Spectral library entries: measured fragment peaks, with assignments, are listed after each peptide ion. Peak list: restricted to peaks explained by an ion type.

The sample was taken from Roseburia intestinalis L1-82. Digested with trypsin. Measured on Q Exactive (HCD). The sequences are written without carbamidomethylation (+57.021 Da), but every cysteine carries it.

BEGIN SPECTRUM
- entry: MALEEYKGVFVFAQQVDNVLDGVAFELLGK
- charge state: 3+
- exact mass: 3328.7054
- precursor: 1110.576
> 228.134:15 int. QV
> 230.077:16 int. DN
> 243.134:19 int. LE
> 247.144:18 int. VF
> 257.124:29 int. QQ
> 277.118:12 int. FE
> 304.165:12 int. GVF
> 314.171:25 int. ALE
> 316.169:25 b3
> 317.218:51 y3
> 328.161:23 int. AQQ
> 329.146:26 int. VDN
> 343.161:16 int. QVD
> 347.171:30 int. FAQ
> 348.155:20 int. AFE
> 372.175:13 int. LEE
> 390.202:14 int. FEL
> 403.234:9 int. GVFV
> 413.239:12 int. ELLG
> 428.214:9 int. VDNV
> 430.302:47 y4
> 445.211:19 b4
> 461.239:17 int. AFEL
> 475.230:16 int. FAQQ
> 559.345:37 y5
> 574.256:22 b5
> 706.412:40 y6
> 737.316:20 b6
> 777.450:62 y7
> 865.412:9 b7
> 876.516:16 y8
> 922.432:17 b8
> 933.540:61 y9
> 993.513:10 a9
> 1021.502:43 b9
> 1048.568:57 y10
> 1161.651:100 y11
> 1168.571:42 b10
> 1260.720:18 y12
> 1267.639:63 b11
> 1374.768:16 y13
> 1414.708:24 b12
> 1485.741:22 b13
> 1489.789:56 y14
> 1588.858:28 y15
> 1613.806:16 b14
END SPECTRUM
P(correct): 99%

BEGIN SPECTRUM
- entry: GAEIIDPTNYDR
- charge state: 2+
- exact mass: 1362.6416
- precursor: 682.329
> 101.071:25 a2
> 102.055:25 E immonium
> 129.066:55 b2
> 136.076:8 Y immonium
> 158.092:2 y1-NH3
> 171.113:3 int. PT-CO
> 175.119:25 y1
> 181.097:1 int. PT-H2O
> 199.107:2 int. PT
> 199.180:6 int. II-CO
> 201.087:2 int. AE
> 201.123:4 int. ID-CO
> 215.139:12 int. EI-CO
> 216.098:1 int. TN
> 225.123:2 int. EI-H2O
> 227.175:2 int. II
> 229.118:3 int. ID
> 230.113:5 a3
> 243.134:7 int. EI
> 258.108:77 b3
> 290.145:3 y2
> 314.170:1 int. AEI
> 326.171:7 int. IDP
> 342.202:2 int. IID
> 343.197:13 a4
> 353.182:2 b4-H2O
> 371.192:25 b4
> 383.179:4 y6++
> 439.253:2 int. IIDP
> 453.208:2 y3
> 456.282:3 a5
> 484.277:2 b5
> 567.251:2 y4
> 591.239:2 int. PTNYD
> 668.297:2 y5
> 747.341:3 y6-H2O
> 748.325:4 y6-NH3
> 765.351:100 y6
> 863.352:2 y7-NH3
> 880.378:31 y7
> 993.462:27 y8
> 1106.546:7 y9
END SPECTRUM
P(correct): 99%